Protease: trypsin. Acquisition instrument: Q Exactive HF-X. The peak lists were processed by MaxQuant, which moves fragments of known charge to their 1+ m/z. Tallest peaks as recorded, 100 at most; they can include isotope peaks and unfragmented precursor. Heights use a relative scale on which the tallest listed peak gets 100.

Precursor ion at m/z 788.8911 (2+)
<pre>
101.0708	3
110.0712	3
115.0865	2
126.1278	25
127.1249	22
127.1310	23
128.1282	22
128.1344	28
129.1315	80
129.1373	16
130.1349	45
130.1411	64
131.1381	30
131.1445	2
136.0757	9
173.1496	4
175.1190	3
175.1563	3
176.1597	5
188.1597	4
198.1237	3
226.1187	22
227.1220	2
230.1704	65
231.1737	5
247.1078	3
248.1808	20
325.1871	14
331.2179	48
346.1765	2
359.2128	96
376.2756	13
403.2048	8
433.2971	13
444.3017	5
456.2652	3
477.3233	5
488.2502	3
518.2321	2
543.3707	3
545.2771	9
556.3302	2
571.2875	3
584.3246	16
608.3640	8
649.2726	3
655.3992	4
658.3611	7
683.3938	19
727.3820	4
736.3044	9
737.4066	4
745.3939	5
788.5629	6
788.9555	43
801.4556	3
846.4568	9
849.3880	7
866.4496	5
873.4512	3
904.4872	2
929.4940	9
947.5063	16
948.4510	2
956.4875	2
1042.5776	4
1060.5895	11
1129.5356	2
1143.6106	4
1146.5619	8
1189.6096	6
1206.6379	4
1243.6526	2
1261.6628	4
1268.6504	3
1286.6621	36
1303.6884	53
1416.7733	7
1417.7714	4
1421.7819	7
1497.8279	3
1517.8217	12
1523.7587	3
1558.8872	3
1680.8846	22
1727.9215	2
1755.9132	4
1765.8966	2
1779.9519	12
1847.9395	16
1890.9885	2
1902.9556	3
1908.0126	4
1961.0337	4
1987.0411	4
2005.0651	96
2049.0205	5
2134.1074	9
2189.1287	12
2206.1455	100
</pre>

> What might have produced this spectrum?
1) (+229.16)-ESEEANEDLRR (very likely)

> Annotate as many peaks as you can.
| m/z | ion |
|---|---|
| 359.2128 | b1+ |
| 129.1315 | reporter |
| 230.1704 | tag ion |
| 130.1411 | reporter |
| 331.2179 | y2+ |
| 130.1349 | reporter |
| 131.1381 | reporter |
| 128.1344 | reporter |
| 126.1278 | reporter |
| 127.1310 | reporter |
| 128.1282 | reporter |
| 127.1249 | reporter |
| 129.1373 | reporter |
| 231.1737 | tag ion isotope |
| 444.3017 | y3+ |
| 175.1190 | y1+ |
| 873.4512 | y7+ |
| 131.1445 | reporter |

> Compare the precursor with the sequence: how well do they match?
Calculated m/z: 788.8919; error: -1.0 ppm.

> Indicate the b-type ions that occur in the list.
b1.

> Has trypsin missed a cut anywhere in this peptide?
1 missed: after R10.

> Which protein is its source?
Golgin subfamily B member 1 (GOLGB1, Q14789), residues 2578 to 2588.